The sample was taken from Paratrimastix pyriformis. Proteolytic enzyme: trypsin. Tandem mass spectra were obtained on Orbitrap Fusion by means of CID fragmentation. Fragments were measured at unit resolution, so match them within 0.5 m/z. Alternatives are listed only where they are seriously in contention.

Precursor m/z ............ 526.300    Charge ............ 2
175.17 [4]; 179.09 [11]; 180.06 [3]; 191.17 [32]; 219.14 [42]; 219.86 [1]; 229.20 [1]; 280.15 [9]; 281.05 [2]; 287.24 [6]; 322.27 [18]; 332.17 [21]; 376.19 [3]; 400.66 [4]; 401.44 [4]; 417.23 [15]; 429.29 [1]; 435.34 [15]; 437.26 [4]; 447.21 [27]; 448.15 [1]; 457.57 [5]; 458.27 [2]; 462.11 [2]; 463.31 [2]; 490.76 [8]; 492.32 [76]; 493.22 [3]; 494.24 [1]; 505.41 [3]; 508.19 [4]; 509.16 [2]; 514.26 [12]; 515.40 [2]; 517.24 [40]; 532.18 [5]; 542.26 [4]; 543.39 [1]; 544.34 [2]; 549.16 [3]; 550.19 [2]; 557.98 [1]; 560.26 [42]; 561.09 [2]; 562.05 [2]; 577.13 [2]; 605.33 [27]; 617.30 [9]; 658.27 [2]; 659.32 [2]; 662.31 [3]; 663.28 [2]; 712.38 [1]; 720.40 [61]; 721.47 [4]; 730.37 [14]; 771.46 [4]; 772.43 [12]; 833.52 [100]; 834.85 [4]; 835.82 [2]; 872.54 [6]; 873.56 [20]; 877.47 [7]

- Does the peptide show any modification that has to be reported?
  No modification to report.

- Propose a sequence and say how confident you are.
  AFLDIGLFR
Posterior probability: 0.99

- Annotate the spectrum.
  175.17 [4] y1; 179.09 [11] ?; 180.06 [3] ?; 191.17 [32] a2; 219.14 [42] b2; 219.86 [1] ?; 229.20 [1] ?; 280.15 [9] ?; 281.05 [2] ?; 287.24 [6] ?; 322.27 [18] y2; 332.17 [21] b3; 376.19 [3] ?; 400.66 [4] ?; 401.44 [4] ?; 417.23 [15] y3-H2O or y7(2+); 429.29 [1] ?; 435.34 [15] y3; 437.26 [4] ?; 447.21 [27] b4; 448.15 [1] b4 iso1; 457.57 [5] ?; 458.27 [2] ?; 462.11 [2] ?; 463.31 [2] ?; 490.76 [8] y8(2+); 492.32 [76] y4; 493.22 [3] y4 iso1; 494.24 [1] ?; 505.41 [3] ?; 508.19 [4] ?; 509.16 [2] ?; 514.26 [12] ?; 515.40 [2] ?; 517.24 [40] prec-H2O(2+); 532.18 [5] ?; 542.26 [4] b5-H2O; 543.39 [1] b5-H2O iso1; 544.34 [2] ?; 549.16 [3] ?; 550.19 [2] ?; 557.98 [1] ?; 560.26 [42] b5; 561.09 [2] b5 iso1; 562.05 [2] ?; 577.13 [2] ?; 605.33 [27] y5; 617.30 [9] b6; 658.27 [2] ?; 659.32 [2] ?; 662.31 [3] ?; 663.28 [2] ?; 712.38 [1] b7-H2O; 720.40 [61] y6; 721.47 [4] y6 iso1; 730.37 [14] b7; 771.46 [4] ?; 772.43 [12] ?; 833.52 [100] y7; 834.85 [4] ?; 835.82 [2] ?; 872.54 [6] ?; 873.56 [20] ?; 877.47 [7] b8

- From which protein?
  60S ribosomal protein L5 (PAPYR_5505, A0ABQ8UHN3), residues 304 to 312.

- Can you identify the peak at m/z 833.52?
  The peak at m/z 833.52 is the ion y7, which here means the last 7 residues (LDIGLFR), charge 1+.

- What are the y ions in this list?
  y1, y2, y3, y4, y5, y6, y7 and y8.